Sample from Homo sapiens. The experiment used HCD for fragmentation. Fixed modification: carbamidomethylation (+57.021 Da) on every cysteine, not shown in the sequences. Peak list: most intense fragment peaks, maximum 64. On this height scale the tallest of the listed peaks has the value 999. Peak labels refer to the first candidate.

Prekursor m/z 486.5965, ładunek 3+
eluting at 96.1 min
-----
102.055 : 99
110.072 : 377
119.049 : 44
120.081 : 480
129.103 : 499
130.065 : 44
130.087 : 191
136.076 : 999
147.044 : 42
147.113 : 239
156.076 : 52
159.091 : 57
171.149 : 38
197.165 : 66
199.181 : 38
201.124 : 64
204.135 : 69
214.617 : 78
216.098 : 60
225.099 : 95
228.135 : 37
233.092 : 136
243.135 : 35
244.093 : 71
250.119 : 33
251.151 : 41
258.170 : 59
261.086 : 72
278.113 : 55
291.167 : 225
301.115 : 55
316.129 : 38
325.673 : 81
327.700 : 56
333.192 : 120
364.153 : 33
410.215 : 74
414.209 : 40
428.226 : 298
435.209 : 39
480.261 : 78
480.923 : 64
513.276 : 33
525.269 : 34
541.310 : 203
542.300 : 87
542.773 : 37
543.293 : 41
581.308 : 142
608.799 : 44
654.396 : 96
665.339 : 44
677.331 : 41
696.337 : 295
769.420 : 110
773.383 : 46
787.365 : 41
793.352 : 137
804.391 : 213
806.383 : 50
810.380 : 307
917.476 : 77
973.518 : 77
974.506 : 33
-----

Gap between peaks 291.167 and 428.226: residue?
The difference is 137.059, which corresponds to histidine (H), residue mass 137.059.

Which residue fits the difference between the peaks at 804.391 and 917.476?
The distance between the peaks is 113.085, which fits the residue mass of leucine or isoleucine (L/I), 113.084.

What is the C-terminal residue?
Lysine, symbol K.

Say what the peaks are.
147.113: y1, 204.135: y2, 291.167: y3, 428.226: y4, 214.617: y4++, 541.310: y5, 654.396: y6, 327.700: y6++, 769.420: y7, 973.518: y9, 608.799: y11++, 665.339: y12++, 542.300: b5, 804.391: b7, 917.476: b8, 129.103: y1-H2O, 130.087: y1-NH3, 410.215: y4-H2O, 542.773: y10-H2O++, 525.269: b5-NH3, 787.365: b7-NH3, 480.923: p-NH3+++, 216.098: internal NE-CO, 225.099: internal HS, 228.135: internal IN, 244.093: internal NE, 251.151: internal LH, 301.115: internal NEG, 102.055: E immonium, 110.072: H immonium, 120.081: F immonium

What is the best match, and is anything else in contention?
KINEGFDLLHSGK
Reliability: 99%